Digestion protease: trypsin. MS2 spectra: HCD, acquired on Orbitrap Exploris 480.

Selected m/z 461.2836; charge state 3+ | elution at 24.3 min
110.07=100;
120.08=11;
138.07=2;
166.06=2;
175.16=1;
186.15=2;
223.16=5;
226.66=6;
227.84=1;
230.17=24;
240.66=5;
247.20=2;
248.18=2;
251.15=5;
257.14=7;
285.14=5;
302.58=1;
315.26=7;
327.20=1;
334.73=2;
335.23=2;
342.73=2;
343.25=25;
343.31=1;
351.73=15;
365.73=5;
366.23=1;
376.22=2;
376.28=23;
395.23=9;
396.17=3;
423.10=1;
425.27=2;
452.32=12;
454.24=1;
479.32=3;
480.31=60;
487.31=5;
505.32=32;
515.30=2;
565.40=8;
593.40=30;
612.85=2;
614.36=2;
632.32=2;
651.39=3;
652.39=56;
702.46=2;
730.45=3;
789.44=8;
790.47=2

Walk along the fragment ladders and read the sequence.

Given a precursor m/z of 461.2836 and a charge of 3+, the neutral mass equals 1380.829 Da.

Reading from the C-terminal end, the y series starts at water plus a proton (19.018):
y1 376.28: +357.26 = K(+229.16)
y2 505.32: +129.04 = E
y3 652.39: +147.07 = F
y4 789.44: +137.05 = H
From the final y ion to the full peptide (MH+): 592.40 = a stretch of undetermined residues

Stepping through the b ions from the N-terminus, beginning from a proton (1.007):
b1 343.25: +342.24 = L/I with the terminal +229.16
b2 480.31: +137.06 = H
b3 593.40: +113.09 = L/I

Record: peptide [+229.1629]-LHLHFEK[+229.1629], matched; mass 1380.828 Da, calculated. Caveat: nothing in these steps tells L from I.

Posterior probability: 99%
Fragment ions: 110.07 imm(H); 120.08 imm(F); 223.16 int(HL-CO); 230.17 whole tag; 240.66 b2++; 251.15 int(HL); 257.14 int(HF-CO); 285.14 int(HF); 315.26 a1; 343.25 b1; 365.73 b4++; 376.28 y1; 395.23 y4++; 452.32 a2; 480.31 b2; 487.31 y2-H2O; 505.32 y2; 565.40 a3; 593.40 b3; 652.39 y3; 789.44 y4